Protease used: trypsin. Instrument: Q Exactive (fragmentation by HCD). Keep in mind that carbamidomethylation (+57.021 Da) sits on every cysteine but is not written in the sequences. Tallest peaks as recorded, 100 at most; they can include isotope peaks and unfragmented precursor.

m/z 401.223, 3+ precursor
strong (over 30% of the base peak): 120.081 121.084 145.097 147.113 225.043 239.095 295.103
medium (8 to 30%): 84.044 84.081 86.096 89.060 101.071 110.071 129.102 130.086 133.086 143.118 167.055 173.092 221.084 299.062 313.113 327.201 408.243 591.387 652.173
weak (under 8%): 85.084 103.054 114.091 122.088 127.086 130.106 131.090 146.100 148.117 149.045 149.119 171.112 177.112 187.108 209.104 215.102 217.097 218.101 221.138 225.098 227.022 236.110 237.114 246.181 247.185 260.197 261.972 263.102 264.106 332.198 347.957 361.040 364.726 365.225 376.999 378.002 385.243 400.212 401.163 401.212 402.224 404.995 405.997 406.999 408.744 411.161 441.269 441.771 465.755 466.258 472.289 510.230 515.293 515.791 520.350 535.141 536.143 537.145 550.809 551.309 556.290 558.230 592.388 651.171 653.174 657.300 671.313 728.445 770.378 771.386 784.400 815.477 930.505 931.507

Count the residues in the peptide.
Peptide length = 11 residues.

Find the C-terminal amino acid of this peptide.
Residue: lysine (K).

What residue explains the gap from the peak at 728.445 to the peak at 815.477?
Here the gap is 87.032, a match for serine (S) with its residue mass of 87.032.

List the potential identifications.
TAVDSHAFLLK [99%]

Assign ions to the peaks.
immonium K-NH3: 84.081
immonium K-NH3 isotope: 85.084
immonium L/I: 86.096
immonium H: 110.071
immonium F: 120.081
y1-H2O: 129.102
y1-NH3: 130.086
y1-H2O isotope: 130.106
y1-NH3 isotope: 131.090
a2: 145.097
a2 isotope: 146.100
y1: 147.113
y1 isotope: 148.117
y1 2nd isotope: 149.119
b2: 173.092
y2: 260.197
internal AFL: 332.198
y6 2+: 364.726
y6 2+ isotope: 365.225
y7 2+: 408.243
y7 2+ isotope: 408.744
internal DSHA: 411.161
y8 2+: 465.755
y8 2+ isotope: 466.258
y9 2+: 515.293
y9 2+ isotope: 515.791
y4: 520.350
y10 2+: 550.809
y10 2+ isotope: 551.309
y5: 591.387
y5 isotope: 592.388
y6: 728.445
y7: 815.477
y8: 930.505
y8 isotope: 931.507

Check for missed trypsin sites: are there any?
No missed cleavages.

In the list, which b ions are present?
b2.

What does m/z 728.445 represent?
Peak at m/z 728.445, assigned y6: the last 6 residues (HAFLLK), charge 1+.